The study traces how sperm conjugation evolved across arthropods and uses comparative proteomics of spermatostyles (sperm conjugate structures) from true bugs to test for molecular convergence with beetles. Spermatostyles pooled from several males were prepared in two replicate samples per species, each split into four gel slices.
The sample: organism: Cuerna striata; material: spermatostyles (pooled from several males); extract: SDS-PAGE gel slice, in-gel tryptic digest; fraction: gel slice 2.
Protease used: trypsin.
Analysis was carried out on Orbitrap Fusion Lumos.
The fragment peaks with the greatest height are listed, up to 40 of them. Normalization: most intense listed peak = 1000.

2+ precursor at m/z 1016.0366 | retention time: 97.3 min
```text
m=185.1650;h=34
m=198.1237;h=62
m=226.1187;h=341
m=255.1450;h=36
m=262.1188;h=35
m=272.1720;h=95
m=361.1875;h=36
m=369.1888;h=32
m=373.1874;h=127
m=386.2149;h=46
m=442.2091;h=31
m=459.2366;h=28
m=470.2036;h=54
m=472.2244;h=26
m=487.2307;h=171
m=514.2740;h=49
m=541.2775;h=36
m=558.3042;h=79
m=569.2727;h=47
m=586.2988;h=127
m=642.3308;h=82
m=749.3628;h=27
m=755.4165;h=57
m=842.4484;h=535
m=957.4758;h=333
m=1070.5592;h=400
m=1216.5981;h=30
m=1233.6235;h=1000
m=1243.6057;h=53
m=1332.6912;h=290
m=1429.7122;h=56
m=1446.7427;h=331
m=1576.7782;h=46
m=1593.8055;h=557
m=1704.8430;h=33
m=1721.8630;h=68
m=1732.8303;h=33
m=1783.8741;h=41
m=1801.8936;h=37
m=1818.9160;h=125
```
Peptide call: VLPQFNVYLDSLQQNPR (confidence 99%)
Formula: C92H143N25O27 | Mass error: +0.1 ppm | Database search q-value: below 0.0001 | Order not shown by the fragments: V1-L2, P16-R17
Peak annotations: 1233.62 y10 | 1593.81 y13 | 842.45 y7 | 1070.56 y9 | 226.12 int. PQ | 957.48 y8 | 1446.74 y12 | 1332.69 y11 | 487.23 int. PQFN | 586.30 int. PQFNV | 373.19 int. PQF | 1818.92 y15 | 272.17 y2 | 642.33 y5 | 1721.86 y14 | 198.12 int. PQ-CO | 755.42 y6 | 1429.71 y12-NH3 | 514.27 y4 | 386.21 y3 | 1576.78 y13-NH3 | 1801.89 y15-NH3 | 255.15 y2-NH3 | 361.19 int. FNV | 262.12 int. FN | 185.17 a2 | 1704.84 y14-NH3 | 369.19 y3-NH3 | 1216.60 y10-NH3 | 749.36 int. PQFNVY